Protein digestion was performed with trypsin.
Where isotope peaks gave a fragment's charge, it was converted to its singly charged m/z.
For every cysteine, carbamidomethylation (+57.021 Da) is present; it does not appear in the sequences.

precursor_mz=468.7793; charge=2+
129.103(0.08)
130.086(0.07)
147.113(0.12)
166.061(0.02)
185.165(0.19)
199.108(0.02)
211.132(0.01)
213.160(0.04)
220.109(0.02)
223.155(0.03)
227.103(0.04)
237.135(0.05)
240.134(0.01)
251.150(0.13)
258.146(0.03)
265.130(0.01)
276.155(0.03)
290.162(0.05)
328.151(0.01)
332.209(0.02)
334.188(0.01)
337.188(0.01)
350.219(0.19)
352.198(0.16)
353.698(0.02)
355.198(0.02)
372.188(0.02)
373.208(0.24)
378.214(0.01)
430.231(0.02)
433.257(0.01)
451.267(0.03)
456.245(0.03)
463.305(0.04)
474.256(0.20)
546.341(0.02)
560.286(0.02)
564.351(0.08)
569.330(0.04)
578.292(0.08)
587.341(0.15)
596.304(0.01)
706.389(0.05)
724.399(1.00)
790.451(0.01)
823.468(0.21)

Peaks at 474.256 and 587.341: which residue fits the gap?
They sit 113.085 apart, and that matches leucine or isoleucine (L/I) (residue mass 113.084).

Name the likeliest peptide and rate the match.
IVHLTPEK (99%)

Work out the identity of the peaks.
y6: 724.399
y3: 373.208
y7: 823.468
y4: 474.256
a2: 185.165
b3: 350.219
int HLT: 352.198
y5: 587.341
int HL: 251.150
y1: 147.113
b5: 564.351
y1-18: 129.103
y1-17: 130.086
y6-18: 706.389
int VH: 237.135
b4: 463.305
b2: 213.160
y5-18: 569.330
int PE: 227.103
int HL-28: 223.155
int VHLT: 451.267
y4-18: 456.245
y2: 276.155
y2-18: 258.146
b3-18: 332.209
y6-18^2: 353.698
y3-18: 355.198
b5-18: 546.341
int TP: 199.108
b7: 790.451
int TPE: 328.151
int HLT-18: 334.188

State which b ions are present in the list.
b2, b3, b4, b5 and b7.

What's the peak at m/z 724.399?
The ion at m/z 724.399 is y6, corresponding to the last 6 residues (HLTPEK), charge 1+.

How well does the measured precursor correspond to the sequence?
The calculated m/z is 468.7793, so the error is 0.0 ppm.